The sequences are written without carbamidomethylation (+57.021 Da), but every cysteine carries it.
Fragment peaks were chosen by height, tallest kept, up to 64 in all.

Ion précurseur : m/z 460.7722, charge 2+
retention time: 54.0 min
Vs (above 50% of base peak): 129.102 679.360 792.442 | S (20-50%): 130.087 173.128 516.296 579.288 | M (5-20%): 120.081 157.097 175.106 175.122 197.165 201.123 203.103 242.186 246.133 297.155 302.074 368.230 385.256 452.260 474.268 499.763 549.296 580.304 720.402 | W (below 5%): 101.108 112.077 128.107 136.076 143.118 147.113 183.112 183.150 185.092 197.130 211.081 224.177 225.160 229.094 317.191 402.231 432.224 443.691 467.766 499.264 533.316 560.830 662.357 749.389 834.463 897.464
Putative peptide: KLYMPIR
Probability: 99%
Formula: C43H73N11O9S
Theoretical neutral mass: 919.5313 Da
Mass error: -1.6 ppm
Backbone bonds with an ion: 5 of 6
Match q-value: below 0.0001
Observed mass: 919.530 Da
Order not shown by the fragments: P5-I6
Annotation: a1 at 101.108; immonium Y at 136.076; y1 at 175.122; b2-18 at 224.177; b2-17 at 225.160; b2 at 242.186; y3-17 at 368.230; y3 at 385.256; parent-17^2+ at 452.260; y4-17 at 499.264; y4 at 516.296; y5 at 679.360; y6 at 792.442

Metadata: The sample: organism: Liquorilactobacillus hordei; strain: TMW 1.1822; material: whole culture cells; treatment: none (single culture); time: 10 hour; medium: water kefir medium. Proteins were digested with trypsin. The fragmentation method was HCD, and the measurements were made on Q Exactive HF.